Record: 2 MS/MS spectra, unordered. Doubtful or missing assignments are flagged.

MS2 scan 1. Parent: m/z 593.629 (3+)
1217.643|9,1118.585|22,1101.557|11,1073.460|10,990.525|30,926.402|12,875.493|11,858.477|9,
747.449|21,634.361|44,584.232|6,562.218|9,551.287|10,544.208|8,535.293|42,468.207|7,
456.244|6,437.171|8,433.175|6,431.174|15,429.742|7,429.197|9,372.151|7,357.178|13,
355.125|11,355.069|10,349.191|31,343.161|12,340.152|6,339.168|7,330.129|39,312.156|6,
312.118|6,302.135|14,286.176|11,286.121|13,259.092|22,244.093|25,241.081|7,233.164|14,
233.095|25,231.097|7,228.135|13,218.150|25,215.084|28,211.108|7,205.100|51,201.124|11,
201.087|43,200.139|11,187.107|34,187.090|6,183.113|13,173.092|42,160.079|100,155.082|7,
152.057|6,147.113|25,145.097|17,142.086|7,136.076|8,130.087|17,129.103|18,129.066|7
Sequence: MTAEEVQDQIVK[+58.0055]MAK
Assignment confidence: favoured
Other candidates: none
Peak labels: a2+ (205.100); y5+ (634.361); internal-AE (201.087); internal-TA (173.092); y4+ (535.293); internal-AEE (330.129); y3+ (349.191); y8+ (990.525); b2-H2O+ (215.084); b2+ (233.095); internal-QD (244.093); y1+ (147.113); y2+ (218.150); internal-EE (259.092); y9+ (1118.585); y6+ (747.449); y1-H2O+ (129.103); y1-NH3+ (130.087); internal-TA-CO (145.097); internal-TAEE (431.174); internal-TAE (302.135); internal-VQ (228.135); b3-H2O+ (286.121); internal-EVQ (357.178); internal-VQD (343.161); internal-VK[+58.0055] (286.176); y9-NH3+ (1101.557); y2-H2O+ (200.139); y2-NH3+ (201.124); y7+ (875.493); y9-NH3++ (551.287); y7-NH3+ (858.477); b5+ (562.218); internal-AEEV (429.197); y10+ (1217.643); b5-H2O+ (544.208); y7-NH3++ (429.742); internal-TA-H2O (155.082); internal-QDQ (372.151); internal-EE-H2O (241.081); internal-EVQ-H2O (339.168); internal-EE-CO (231.097); internal-DQIV (456.244); internal-AEE-H2O (312.118); b4+ (433.175)

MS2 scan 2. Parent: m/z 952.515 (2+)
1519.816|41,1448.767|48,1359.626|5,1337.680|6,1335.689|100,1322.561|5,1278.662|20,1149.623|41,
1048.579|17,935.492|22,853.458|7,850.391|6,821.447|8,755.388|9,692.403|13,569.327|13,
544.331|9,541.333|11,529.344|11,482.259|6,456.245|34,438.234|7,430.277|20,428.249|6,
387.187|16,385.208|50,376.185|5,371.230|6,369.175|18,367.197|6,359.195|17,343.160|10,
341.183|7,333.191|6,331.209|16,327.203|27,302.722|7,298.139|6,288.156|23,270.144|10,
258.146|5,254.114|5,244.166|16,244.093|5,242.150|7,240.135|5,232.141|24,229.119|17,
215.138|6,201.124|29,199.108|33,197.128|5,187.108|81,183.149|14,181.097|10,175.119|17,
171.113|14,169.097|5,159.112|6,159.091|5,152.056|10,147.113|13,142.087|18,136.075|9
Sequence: PTK[+58.0055]ALGETLNEYVVVGR
Assignment confidence: favoured
Other candidates: none
Peak labels: y12+ (1335.689); b3+ (385.208); y13+ (1448.767); y14+ (1519.816); y10+ (1149.623); b4+ (456.245); b2+ (199.108); y2+ (232.141); internal-TK[+58.0055] (288.156); y8+ (935.492); y4+ (430.277); y11+ (1278.662); y1+ (175.119); y9+ (1048.579); internal-TK[+58.0055]A (359.195); y3+ (331.209); a2+ (171.113); b5+ (569.327); y6+ (692.403); y5+ (529.344); a5+ (541.333); b2-H2O+ (181.097); internal-TK[+58.0055]-H2O (270.144); imm. Y (136.075); b7+ (755.388); y7+ (821.447); y15++ (853.458); internal-TK[+58.0055]A-H2O (341.183); b4-H2O+ (438.234); internal-ALG (242.150); internal-K[+58.0055]AL (371.230); a4+ (428.249); internal-TL (215.138); b3-H2O+ (367.197); internal-K[+58.0055]A (258.146); internal-TL-H2O (197.128); internal-NE (244.093)

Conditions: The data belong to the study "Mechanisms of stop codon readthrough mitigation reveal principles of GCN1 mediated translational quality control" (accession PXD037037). The study covers Caenorhabditis elegans and Homo sapiens. The digest was prepared with trypsin. The spectra come from Q Exactive HF, and fragmentation was by HCD.